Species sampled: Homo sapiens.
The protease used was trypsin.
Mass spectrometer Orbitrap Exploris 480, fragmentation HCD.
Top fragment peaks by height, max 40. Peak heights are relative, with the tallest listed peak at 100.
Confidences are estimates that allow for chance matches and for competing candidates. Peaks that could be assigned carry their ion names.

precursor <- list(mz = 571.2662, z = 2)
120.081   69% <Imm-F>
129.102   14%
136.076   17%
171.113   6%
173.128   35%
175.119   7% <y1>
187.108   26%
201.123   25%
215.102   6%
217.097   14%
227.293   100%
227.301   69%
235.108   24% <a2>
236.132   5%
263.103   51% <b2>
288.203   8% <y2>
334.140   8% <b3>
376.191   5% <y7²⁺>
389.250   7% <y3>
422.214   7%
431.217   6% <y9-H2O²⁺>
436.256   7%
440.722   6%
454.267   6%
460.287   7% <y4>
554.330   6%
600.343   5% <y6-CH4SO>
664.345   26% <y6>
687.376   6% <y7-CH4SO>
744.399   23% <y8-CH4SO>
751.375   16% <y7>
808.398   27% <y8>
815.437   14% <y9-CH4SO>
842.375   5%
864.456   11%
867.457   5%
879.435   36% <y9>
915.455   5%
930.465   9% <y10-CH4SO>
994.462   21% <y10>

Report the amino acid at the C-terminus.
R, that is, arginine.

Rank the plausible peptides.
FDAGSGM(ox)ATIR (prob. 99%)

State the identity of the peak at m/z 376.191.
m/z 376.191: y7²⁺, the last 7 residues (SGMATIR), charge 2+.